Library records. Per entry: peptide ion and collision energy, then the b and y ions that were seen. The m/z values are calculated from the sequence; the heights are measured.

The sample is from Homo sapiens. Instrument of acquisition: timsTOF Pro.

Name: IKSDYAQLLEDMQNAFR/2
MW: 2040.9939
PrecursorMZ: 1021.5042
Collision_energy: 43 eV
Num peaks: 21
242.1863 675 b2
322.1874 419 y2
393.2245 756 y3
444.2453 378 b4
507.2674 351 y4
607.3086 270 b5
635.3260 742 y5
678.3457 297 b6
766.3665 338 y6
806.4043 149 b7
881.3934 405 y7
919.4883 149 b8
1010.4360 823 y8
1032.5724 351 b9
1123.5200 364 y9
1161.6150 378 b10
1236.6041 999 y10
1276.6420 567 b11
1364.6627 338 y11
1435.6998 729 y12
1598.7632 607 y13

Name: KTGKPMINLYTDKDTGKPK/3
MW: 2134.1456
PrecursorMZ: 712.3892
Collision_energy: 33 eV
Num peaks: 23
244.1656 271 y2
287.1714 749 b3
415.2664 250 b4
492.2890 999 b9++
495.2668 217 y9++
512.3191 130 b5
530.3297 934 y5
573.8206 489 b10++
576.7984 879 y10++
624.3445 717 b11++
690.3619 608 y12++
745.9054 825 b13++
756.4437 119 b7
773.4516 456 y7
803.4189 478 b14++
860.9506 315 y15++
946.5009 684 b17++
953.5088 282 y17++
983.5707 109 b9
989.5262 445 y9
1004.0326 619 y18++
1152.5895 119 y10
1362.7086 109 b12

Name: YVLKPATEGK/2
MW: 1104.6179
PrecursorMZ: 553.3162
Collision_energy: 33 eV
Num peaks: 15
204.1343 247 y2
263.1390 99 b2
333.1768 267 y3
376.2231 122 b3
434.2245 235 y4
504.3181 131 b4
505.2617 168 y5
602.3144 999 y6
672.4079 61 b6
730.4094 261 y7
773.4556 70 b7
843.4935 479 y8
902.4982 67 b8
942.5619 145 y9
959.5197 32 b9